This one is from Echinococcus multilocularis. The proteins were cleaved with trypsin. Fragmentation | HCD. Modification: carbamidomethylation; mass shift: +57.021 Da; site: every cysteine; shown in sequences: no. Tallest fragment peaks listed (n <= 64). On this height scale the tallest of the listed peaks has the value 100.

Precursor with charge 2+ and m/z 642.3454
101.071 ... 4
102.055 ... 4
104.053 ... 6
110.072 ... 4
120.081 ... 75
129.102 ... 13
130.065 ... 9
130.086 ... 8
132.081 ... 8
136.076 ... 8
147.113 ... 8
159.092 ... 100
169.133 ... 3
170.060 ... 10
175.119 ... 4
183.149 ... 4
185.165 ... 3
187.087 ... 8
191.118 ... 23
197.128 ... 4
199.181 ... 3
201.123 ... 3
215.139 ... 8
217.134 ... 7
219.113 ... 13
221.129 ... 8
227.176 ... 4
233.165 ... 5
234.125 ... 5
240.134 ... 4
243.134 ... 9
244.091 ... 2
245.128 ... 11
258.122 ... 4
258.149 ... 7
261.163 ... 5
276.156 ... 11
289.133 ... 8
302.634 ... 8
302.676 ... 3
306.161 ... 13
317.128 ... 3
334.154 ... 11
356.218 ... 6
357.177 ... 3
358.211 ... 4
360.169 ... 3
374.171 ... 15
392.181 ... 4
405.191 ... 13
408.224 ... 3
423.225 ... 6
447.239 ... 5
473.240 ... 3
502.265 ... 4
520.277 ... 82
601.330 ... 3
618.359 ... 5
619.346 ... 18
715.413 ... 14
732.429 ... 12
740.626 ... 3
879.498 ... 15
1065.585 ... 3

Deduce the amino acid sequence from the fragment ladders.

With a charge of 2+, the precursor at m/z 642.3454 amounts to 1282.676 Da as a neutral molecule.

y ladder from the C-terminus, baseline water + proton = 19.018:
y1 147.113: +128.095 = K
y2 276.156: +129.043 = E
y3 423.225: +147.069 = F
y4 520.277: +97.052 = P
y5 619.346: +99.069 = V
y6 732.429: +113.083 = L/I
y7 879.498: +147.069 = F
y8 1065.585: +186.087 = W
Mass difference, last y ion to MH+: 218.10 = a gap, perhaps A + F

b series from the N-terminal end, starting value H+ (1.007):
b2 219.113: +218.106 = a gap, perhaps A + F
b3 405.191: +186.078 = W

Partial sequence: [218.106 Da]WFLVPFEK. L stands for leucine or isoleucine, which have the same mass.

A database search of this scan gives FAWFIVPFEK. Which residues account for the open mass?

218.106 Da is FA, whose residues add up to 218.106.
The whole peptide comes to 1282.675 Da, against 1282.676 measured.

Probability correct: 99%
Peak identities:
* 102.055 = imm(E)
* 120.081 = imm(F)
* 129.102 = y1-H2O
* 130.086 = y1-NH3
* 147.113 = y1
* 159.092 = imm(W)
* 169.133 = internal VP-CO
* 191.118 = a2
* 197.128 = internal VP
* 217.134 = internal PF-CO
* 219.113 = b2
* 245.128 = internal PF
* 258.122 = internal AW
* 276.156 = y2
* 306.161 = internal WF-CO
* 334.154 = internal WF
* 374.171 = internal PFE
* 405.191 = b3
* 423.225 = y3
* 447.239 = internal WFI
* 473.240 = internal VPFE
* 502.265 = y4-H2O
* 520.277 = y4
* 601.330 = y5-H2O
* 619.346 = y5
* 732.429 = y6
* 879.498 = y7
* 1065.585 = y8